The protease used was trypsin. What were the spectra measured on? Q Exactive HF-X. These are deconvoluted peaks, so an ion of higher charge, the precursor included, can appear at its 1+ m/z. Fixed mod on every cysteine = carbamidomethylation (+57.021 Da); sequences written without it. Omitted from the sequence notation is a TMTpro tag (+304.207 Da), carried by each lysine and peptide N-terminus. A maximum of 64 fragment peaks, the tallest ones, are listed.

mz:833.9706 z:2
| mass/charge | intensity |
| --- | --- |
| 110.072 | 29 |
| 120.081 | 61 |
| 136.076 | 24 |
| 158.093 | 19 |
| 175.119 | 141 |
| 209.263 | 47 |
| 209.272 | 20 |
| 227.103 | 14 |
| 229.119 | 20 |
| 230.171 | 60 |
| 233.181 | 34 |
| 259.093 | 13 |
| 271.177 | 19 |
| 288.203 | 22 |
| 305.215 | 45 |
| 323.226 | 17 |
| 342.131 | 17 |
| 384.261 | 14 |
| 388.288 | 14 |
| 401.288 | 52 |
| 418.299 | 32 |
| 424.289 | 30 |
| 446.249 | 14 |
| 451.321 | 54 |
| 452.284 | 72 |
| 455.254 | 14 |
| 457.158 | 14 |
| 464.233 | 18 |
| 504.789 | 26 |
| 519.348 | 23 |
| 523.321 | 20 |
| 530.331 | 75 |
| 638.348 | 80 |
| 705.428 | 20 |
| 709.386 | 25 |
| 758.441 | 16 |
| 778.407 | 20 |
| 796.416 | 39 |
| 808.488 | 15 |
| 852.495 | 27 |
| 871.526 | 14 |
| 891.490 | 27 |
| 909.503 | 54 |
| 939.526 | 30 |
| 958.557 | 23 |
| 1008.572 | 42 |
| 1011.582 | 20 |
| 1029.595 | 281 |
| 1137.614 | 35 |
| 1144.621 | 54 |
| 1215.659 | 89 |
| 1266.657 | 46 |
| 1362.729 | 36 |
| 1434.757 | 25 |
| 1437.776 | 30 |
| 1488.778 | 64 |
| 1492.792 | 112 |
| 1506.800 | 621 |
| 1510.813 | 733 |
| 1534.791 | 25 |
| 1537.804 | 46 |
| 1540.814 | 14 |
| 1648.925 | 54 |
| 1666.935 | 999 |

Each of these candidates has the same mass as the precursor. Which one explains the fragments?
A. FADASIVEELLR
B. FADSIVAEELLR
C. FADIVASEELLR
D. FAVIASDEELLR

Answer: A, FADASIVEELLR.

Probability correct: 99%
Assigned peaks: immonium F = 120.08; y1-NH3 = 158.09; y1 = 175.12; y2-NH3 = 271.18; y2 = 288.20; cleaved tag = 305.22; y3-NH3 = 384.26; y3 = 401.29; a1 = 424.29; b1 = 452.28; b2 = 523.32; y4 = 530.33; b3 = 638.35; b4 = 709.39; y6 = 758.44; b5-H2O = 778.41; b5 = 796.42; y7 = 871.53; b6-H2O = 891.49; b6 = 909.50; y8 = 958.56; b7 = 1008.57; y9-H2O = 1011.58; y9 = 1029.60; b8 = 1137.61; y10 = 1144.62; y11 = 1215.66; b9 = 1266.66; prec = 1666.94